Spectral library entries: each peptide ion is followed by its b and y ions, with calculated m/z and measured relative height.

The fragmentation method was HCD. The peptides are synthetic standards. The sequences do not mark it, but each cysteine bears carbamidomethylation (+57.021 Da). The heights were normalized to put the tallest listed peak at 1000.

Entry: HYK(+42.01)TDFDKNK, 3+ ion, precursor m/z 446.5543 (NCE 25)
productMz 147.113 | rel 140 | ion y1
productMz 195.129 | rel 200 | ion y3 2+
productMz 236.121 | rel 140 | ion b3 2+
productMz 252.642 | rel 60 | ion y4 2+
productMz 261.156 | rel 210 | ion y2
productMz 286.645 | rel 110 | ion b4 2+
productMz 301.130 | rel 220 | ion b2
productMz 326.177 | rel 980 | ion y5 2+
productMz 344.158 | rel 200 | ion b5 2+
productMz 383.690 | rel 70 | ion y6 2+
productMz 389.251 | rel 230 | ion y3
productMz 434.214 | rel 30 | ion y7 2+
productMz 471.235 | rel 330 | ion b3
productMz 504.278 | rel 540 | ion y4
productMz 519.267 | rel 240 | ion y8 2+
productMz 572.283 | rel 150 | ion b4
productMz 596.275 | rel 150 | ion b9 2+
productMz 600.798 | rel 600 | ion y9 2+
productMz 651.346 | rel 430 | ion y5
productMz 687.310 | rel 1000 | ion b5
productMz 766.373 | rel 220 | ion y6
productMz 834.378 | rel 70 | ion b6
productMz 867.421 | rel 130 | ion y7
productMz 949.405 | rel 210 | ion b7
productMz 1077.500 | rel 30 | ion b8

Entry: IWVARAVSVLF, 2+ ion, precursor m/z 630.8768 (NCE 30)
productMz 166.086 | rel 300 | ion y1
productMz 279.170 | rel 460 | ion y2
productMz 300.171 | rel 230 | ion b2
productMz 442.261 | rel 110 | ion b8 2+
productMz 697.414 | rel 60 | ion b6
productMz 796.483 | rel 210 | ion b7
productMz 862.515 | rel 110 | ion y8
productMz 883.515 | rel 280 | ion b8
productMz 961.583 | rel 340 | ion y9
productMz 982.583 | rel 1000 | ion b9
productMz 1095.667 | rel 260 | ion b10
productMz 1147.662 | rel 60 | ion y10

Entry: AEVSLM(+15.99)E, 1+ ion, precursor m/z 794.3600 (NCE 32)
productMz 201.087 | rel 430 | ion b2
productMz 295.096 | rel 1000 | ion y2
productMz 300.155 | rel 260 | ion b3
productMz 387.187 | rel 230 | ion b4
productMz 408.180 | rel 210 | ion y3
productMz 495.212 | rel 150 | ion y4
productMz 500.271 | rel 130 | ion b5